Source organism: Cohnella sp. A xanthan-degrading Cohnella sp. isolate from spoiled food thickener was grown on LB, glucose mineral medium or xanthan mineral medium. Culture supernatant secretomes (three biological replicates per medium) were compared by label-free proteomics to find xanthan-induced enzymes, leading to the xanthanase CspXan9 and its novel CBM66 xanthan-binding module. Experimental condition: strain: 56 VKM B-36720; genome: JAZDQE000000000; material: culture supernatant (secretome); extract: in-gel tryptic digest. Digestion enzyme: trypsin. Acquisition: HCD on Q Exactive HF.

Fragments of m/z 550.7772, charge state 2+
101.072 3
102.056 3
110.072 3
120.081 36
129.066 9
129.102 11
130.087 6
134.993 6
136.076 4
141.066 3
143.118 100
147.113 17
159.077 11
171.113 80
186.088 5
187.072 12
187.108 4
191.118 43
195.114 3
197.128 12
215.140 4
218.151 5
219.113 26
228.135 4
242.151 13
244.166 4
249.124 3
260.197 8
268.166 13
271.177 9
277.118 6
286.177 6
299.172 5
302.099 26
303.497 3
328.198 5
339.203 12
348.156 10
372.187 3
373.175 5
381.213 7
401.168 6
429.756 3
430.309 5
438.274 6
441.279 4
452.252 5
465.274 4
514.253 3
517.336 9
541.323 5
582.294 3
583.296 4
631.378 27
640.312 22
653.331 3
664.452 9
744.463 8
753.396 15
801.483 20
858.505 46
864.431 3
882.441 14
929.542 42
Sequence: AFEIGMAYAK - almost certain, 99%
Modified residues: none | Calculated monoisotopic mass: 1099.5372 Da | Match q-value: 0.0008
Identified fragments: 102.056 -> imm(E) | 120.081 -> imm(F) | 129.102 -> y1-H2O | 130.087 -> y1-NH3 | 136.076 -> imm(Y) | 147.113 -> y1 | 191.118 -> a2 | 218.151 -> y2 | 219.113 -> b2 | 348.156 -> b3 | 381.213 -> y3 | 452.252 -> y4 | 583.296 -> y5 | 640.312 -> y6 | 753.396 -> y7 | 864.431 -> y8-H2O | 882.441 -> y8
Probably co-isolated: GLAGGLNSGLLK, 2+, precursor 550.33. Ions: 171.113 -> b2 | 242.151 -> b3 | 260.197 -> y2 | 299.172 -> b4 | 517.336 -> y5 | 631.378 -> y6 | 744.463 -> y7 | 801.483 -> y8 | 858.505 -> y9 | 929.542 -> y10